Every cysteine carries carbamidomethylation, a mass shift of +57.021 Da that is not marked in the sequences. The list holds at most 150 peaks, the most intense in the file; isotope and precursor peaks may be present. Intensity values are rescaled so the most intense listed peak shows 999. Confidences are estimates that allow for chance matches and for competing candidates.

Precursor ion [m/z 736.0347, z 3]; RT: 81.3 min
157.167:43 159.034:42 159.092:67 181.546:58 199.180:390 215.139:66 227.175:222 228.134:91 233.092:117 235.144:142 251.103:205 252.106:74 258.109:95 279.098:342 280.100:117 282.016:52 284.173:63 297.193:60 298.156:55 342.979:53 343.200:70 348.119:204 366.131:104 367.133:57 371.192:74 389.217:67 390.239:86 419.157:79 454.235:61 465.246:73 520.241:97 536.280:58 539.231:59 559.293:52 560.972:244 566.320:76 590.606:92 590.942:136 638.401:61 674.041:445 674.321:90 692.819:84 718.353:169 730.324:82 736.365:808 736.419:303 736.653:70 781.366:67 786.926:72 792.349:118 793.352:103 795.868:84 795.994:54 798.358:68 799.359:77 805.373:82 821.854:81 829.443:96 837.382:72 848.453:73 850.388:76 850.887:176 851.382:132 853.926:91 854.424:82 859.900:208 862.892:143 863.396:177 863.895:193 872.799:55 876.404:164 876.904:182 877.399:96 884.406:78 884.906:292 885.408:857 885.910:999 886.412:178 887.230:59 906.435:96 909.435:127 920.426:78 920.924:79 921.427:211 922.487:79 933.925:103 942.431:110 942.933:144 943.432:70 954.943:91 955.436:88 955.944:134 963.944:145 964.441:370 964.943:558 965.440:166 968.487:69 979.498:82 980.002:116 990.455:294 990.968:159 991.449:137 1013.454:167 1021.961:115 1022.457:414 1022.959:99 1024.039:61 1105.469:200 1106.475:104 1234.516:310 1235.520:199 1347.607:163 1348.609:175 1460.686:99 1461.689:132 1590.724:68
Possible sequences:
- LLYVQELLEDGQMDQFHK (prob. 99%)
Mods: none | Matched intensity: 18% | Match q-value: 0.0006 | Protein match: Actin-related protein 5 (ACTR5, Q9H9F9) | Location: 327-344 | Protein's organism: Homo sapiens | Neutral mass: 2205.082 Da
What each peak is: 199.180 a2, 227.175 b2, 284.173 y2, 390.239 b3, 559.293 y4, 674.321 y5, 805.373 y6, 850.388 y14-18^2+, 850.887 y14-17^2+, 851.382 y14-17^2+ isotope, 990.455 y8, 1021.961 b17-17^2+, 1105.469 y9, 1106.475 y9 isotope, 1234.516 y10, 1235.520 y10 isotope, 1347.607 y11, 1348.609 y11 isotope, 1460.686 y12, 1461.689 y12 isotope

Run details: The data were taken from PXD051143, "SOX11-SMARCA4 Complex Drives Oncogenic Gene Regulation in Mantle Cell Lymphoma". The sample derives from Homo sapiens. Recorded for this sample: strain: JVM2; material: nuclear protein extract; genotype: BioID2 only (control); treatment: doxycycline 0.1 ug/mL and biotin 50 uM; time: 24 h; extract: streptavidin pull-down of biotinylated proteins. For digestion, trypsin was used. Spectra were recorded on Orbitrap Fusion Lumos using HCD fragmentation.